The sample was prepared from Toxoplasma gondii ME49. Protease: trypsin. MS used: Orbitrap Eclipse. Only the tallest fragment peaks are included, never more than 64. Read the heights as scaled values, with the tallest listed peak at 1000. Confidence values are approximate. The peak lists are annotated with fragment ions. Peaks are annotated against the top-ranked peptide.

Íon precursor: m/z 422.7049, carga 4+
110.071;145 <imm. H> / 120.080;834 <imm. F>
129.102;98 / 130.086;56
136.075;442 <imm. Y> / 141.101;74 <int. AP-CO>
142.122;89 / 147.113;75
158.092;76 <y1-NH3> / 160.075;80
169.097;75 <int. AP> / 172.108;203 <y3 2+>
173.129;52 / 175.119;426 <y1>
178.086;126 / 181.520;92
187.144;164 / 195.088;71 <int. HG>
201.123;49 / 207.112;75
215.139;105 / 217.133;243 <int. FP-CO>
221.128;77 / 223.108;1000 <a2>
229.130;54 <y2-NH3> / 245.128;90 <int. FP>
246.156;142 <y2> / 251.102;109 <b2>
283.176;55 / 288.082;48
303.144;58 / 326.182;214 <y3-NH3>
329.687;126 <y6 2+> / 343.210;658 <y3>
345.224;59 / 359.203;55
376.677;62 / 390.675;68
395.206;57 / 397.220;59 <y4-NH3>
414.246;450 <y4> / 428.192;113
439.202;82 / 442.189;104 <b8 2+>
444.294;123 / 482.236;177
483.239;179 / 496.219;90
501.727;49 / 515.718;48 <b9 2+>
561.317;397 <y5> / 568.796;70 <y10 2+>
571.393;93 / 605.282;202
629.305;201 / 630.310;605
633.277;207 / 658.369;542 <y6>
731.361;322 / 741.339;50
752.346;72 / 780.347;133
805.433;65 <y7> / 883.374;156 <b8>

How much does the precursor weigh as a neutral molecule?
A neutral mass of 1686.790 Da follows from (m/z − 1.00728) × 4.

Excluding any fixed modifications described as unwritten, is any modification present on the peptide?
None to report.

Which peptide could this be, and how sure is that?
SYATEHGHFPFAPAR
How sure: 0.99

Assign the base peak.
That peak, m/z 223.108, is a2: the first 2 residues (SY), charge 1+, minus CO.

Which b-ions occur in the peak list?
b2, b8 and b9.

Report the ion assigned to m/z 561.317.
m/z 561.317 represents y5, namely the last 5 residues (FAPAR), charge 1+.

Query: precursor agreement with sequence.
That is an error of +0.1 ppm, since the calculated m/z is 422.7048.